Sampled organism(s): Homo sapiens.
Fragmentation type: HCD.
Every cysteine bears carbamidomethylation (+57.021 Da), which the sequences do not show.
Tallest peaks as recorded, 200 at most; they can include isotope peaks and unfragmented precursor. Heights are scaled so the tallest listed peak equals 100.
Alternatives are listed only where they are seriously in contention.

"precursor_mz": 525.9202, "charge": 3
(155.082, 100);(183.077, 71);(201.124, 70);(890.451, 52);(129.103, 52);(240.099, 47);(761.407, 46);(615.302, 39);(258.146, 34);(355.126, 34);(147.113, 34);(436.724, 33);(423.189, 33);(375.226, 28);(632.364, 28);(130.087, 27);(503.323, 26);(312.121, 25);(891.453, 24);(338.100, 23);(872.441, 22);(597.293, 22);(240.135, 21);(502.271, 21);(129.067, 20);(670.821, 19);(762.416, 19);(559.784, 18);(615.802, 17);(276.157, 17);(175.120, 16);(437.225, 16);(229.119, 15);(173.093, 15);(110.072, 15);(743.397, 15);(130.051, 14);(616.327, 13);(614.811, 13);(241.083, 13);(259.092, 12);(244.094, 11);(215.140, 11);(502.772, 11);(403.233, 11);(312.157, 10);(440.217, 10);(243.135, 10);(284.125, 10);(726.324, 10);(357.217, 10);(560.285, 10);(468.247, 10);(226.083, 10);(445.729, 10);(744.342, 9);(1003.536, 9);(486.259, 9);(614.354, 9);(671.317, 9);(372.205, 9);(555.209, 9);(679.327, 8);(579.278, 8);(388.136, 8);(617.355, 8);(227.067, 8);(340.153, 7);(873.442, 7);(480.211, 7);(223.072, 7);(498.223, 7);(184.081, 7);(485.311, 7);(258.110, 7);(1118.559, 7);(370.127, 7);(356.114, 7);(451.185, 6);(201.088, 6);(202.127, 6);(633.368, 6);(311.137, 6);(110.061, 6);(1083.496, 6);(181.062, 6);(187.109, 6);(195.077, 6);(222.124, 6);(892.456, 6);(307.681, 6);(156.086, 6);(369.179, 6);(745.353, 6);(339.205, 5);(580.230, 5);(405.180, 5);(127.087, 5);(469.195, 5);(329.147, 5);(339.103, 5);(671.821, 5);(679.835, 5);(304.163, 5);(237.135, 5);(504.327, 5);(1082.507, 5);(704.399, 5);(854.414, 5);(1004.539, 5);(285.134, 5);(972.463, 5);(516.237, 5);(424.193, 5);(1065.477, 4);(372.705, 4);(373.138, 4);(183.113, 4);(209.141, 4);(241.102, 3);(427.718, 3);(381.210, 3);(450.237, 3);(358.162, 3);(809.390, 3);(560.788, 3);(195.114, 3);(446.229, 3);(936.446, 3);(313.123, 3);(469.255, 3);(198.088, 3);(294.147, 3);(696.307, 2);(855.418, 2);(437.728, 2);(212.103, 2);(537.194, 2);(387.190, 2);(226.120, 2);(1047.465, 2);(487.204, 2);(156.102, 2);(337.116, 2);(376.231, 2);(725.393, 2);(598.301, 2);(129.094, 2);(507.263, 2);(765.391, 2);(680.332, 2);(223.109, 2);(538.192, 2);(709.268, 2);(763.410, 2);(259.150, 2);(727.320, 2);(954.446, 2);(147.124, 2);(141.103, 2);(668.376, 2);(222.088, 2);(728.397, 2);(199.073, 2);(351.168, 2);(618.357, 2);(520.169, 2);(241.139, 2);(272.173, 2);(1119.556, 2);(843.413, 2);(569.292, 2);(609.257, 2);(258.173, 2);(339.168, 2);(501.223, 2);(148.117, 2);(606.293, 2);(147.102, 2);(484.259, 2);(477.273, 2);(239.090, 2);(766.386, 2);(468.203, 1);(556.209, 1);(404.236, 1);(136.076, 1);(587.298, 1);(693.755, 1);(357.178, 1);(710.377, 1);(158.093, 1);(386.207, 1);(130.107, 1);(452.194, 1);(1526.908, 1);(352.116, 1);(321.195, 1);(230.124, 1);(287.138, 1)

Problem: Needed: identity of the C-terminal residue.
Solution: That is lysine (K).

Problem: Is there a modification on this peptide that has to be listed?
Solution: No, nothing to report.

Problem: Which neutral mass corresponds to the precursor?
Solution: 1574.739 Da. Working: subtract the proton mass 1.00728 from the m/z, then multiply by 3.

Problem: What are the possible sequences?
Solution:
1. EAEQDIEEEKVEK: firm, 99%

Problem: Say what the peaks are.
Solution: 183.08 is b2-H2O; 201.12 is internal DI-CO; 890.45 is y7; 129.10 is y1-H2O; 240.10 is internal EQ-H2O; 761.41 is y6; 615.30 is y10-NH3²⁺; 258.15 is y2-H2O; 355.13 is internal EQD-H2O; 147.11 is y1; 436.72 is y7-H2O²⁺; 375.23 is y3; 632.36 is y5; 130.09 is y1-NH3; 503.32 is y4; 312.12 is b3-H2O; 891.45 is y7 13C; 872.44 is y7-H2O; 502.27 is y8²⁺; 762.42 is y6 13C; 559.78 is y9²⁺; 615.80 is y10-NH3²⁺ 13C; 276.16 is y2; 437.23 is y7-H2O²⁺ 13C; 229.12 is internal DI; 173.09 is a2; 743.40 is y6-H2O; 614.81 is y10-H2O²⁺; 241.08 is internal EE-H2O; 259.09 is internal EE; 244.09 is internal QD; 215.14 is internal IE-CO; 502.77 is y8²⁺ 13C; 243.14 is internal IE; 357.22 is y3-H2O; 560.29 is y9²⁺ 13C; 445.73 is y7²⁺; 1003.54 is y8; 486.26 is internal EEKV; 614.35 is y5-H2O; 372.21 is y6-H2O²⁺; 555.21 is b5-H2O; 679.33 is y11-H2O²⁺; 388.14 is internal EEE; 340.15 is internal DIE-H2O; 873.44 is y7-H2O 13C; 184.08 is b2-H2O 13C; 485.31 is y4-H2O; 258.11 is internal EQ; 1118.56 is y9; 370.13 is internal EEE-H2O; 201.09 is b2; 202.13 is internal DI-CO 13C; 633.37 is y5 13C; 311.14 is internal AEQ-H2O; 892.46 is y7 13C2; 307.68 is y5-H2O²⁺; 369.18 is internal EEK-H2O; 329.15 is internal AEQ; 679.84 is y11-H2O²⁺ 13C; 504.33 is y4 13C; 1004.54 is y8 13C; 372.71 is y6-H2O²⁺ 13C; 373.14 is internal EQD; 241.10 is internal EQ-H2O 13C; 381.21 is y6²⁺; 358.16 is internal DIE; 560.79 is y9²⁺ 13C2; 446.23 is y7²⁺ 13C; 313.12 is b3-H2O 13C; 437.73 is y7-H2O²⁺ 13C2; 387.19 is internal EEK; 487.20 is internal DIEE; 376.23 is y3 13C; 680.33 is y11-H2O²⁺ 13C2; 259.15 is y2-H2O 13C; 1119.56 is y9 13C; 501.22 is internal IEEE; 148.12 is y1 13C; 556.21 is b5-H2O 13C; 357.18 is internal QDI; 130.11 is y1-H2O 13C; 230.12 is internal DI 13C

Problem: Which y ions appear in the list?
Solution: y1, y2, y3, y4, y5, y6, y7, y8 and y9.

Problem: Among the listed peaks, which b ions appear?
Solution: b2.